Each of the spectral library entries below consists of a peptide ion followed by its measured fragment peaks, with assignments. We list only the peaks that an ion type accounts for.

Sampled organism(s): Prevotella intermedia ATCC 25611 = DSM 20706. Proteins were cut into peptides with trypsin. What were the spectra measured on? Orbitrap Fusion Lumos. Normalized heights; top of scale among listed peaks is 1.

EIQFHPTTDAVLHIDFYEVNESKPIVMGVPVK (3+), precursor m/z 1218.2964
-----
110.071 0.77 <imm H>,
129.102 0.12 <y1-H2O>,
147.112 0.19 <y1>,
169.133 0.32 <int(VP-CO)>,
197.128 0.23 <int(VP)>,
211.144 0.20 <int(PI)>,
243.135 0.14 <b2>,
251.150 0.18 <int(LH)>,
343.234 1.00 <y3>,
353.181 0.45 <b3-H2O>,
371.194 0.59 <b3>,
486.221 0.21 <int(PTTDA)>,
498.278 0.17 <int(PIVMG)>,
499.323 0.20 <y5>,
585.287 0.24 <int(PTTDAV)>,
627.326 0.57 <a5>,
637.312 0.32 <b5-H2O>,
655.320 0.49 <b5>,
745.373 0.41 <b13(2+)>,
859.433 0.22 <b15(2+)>,
932.959 0.29 <b16(2+)>,
939.572 0.51 <y9>,
1070.017 0.25 <b18-H2O(2+)>,
1079.019 0.21 <b18(2+)>,
1140.536 0.18 <b10>,
1177.058 0.18 <b20-NH3(2+)>,
1239.601 0.36 <b11>,
1283.730 0.18 <y12>,
1334.673 0.23 <b12-H2O>,
1352.685 0.60 <b12>,
1397.780 0.32 <y13>,
1499.784 0.28 <y27(2+)>,
1500.280 0.76 <y27(2+)+i>,
1625.897 0.20 <y15>,
1626.888 0.26 <y15+i>
-----
Probability: 0.99

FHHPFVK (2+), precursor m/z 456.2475
-----
84.080 0.14 <imm K-NH3>,
110.071 0.43 <imm H>,
120.080 0.24 <imm F>,
129.102 0.37 <y1-H2O>,
130.086 0.34 <y1-NH3>,
147.113 0.46 <y1>,
217.133 0.07 <int(PF-CO)>,
228.171 0.05 <y2-H2O>,
235.119 0.22 <int(HP)>,
245.128 0.23 <int(PF)>,
246.181 0.27 <y2>,
247.130 0.04 <int(HH-CO)>,
257.140 0.33 <a2>,
260.128 0.01 <b4(2+)>,
275.125 0.18 <int(HH)>,
285.134 1.00 <b2>,
314.184 0.04 <y5(2+)>,
333.661 0.05 <b5(2+)>,
344.197 0.13 <int(PFV)>,
382.187 0.11 <int(HPF)>,
382.714 0.33 <y6(2+)>,
393.250 0.20 <y3>,
404.183 0.25 <b3-H2O>,
422.193 0.53 <b3>,
472.291 0.02 <y4-H2O>,
481.255 0.12 <int(HPFV)>,
490.302 0.58 <y4>,
519.246 0.05 <b4>,
627.361 0.30 <y5>,
638.318 0.04 <a5>,
666.314 0.09 <b5>,
737.387 0.04 <a6>,
764.420 0.03 <y6>,
765.382 0.04 <b6>
-----
Probability: 0.99